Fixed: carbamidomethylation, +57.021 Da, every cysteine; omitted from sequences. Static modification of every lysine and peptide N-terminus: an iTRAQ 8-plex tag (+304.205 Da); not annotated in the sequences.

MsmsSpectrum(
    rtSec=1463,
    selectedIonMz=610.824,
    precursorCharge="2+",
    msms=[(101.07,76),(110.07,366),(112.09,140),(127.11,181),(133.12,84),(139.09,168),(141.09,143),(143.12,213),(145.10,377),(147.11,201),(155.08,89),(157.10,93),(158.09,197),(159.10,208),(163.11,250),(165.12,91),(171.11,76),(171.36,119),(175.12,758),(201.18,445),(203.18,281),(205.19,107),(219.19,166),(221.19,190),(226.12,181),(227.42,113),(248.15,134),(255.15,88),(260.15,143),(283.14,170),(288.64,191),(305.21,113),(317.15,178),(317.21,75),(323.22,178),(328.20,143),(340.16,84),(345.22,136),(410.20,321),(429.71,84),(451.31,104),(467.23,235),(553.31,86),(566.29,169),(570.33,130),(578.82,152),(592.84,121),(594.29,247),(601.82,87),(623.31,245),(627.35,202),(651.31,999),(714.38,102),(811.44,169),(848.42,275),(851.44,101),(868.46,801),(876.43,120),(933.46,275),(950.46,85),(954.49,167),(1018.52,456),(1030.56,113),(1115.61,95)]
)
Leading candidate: CWQPGIR (confidence 0.80); else CWPQGIR (confidence 0.05)
Two adjacent residues could be the other way round.
Precursor neutral mass: 1219.633 Da
Assignments under the best match:
mz,ion
175.12,y(1)
345.22,y(3)
570.33,y(5)
651.31,b(2)
876.43,b(4)
933.46,b(5)
158.09,y(1)-NH3
328.20,y(3)-NH3
553.31,y(5)-NH3
601.82,parent-H2O²⁺
283.14,int QPG
101.07,Imm-Q
112.09,Imm-R-NH3

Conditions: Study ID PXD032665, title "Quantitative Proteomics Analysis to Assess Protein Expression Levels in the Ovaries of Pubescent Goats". Origin (species): Capra hircus. Recorded for this sample: strain: Anhui white goat; material: ovary; itraq mix: prepubertal and pubertal ovaries. The proteins underwent trypsin digestion. The instrument was Q Exactive HF.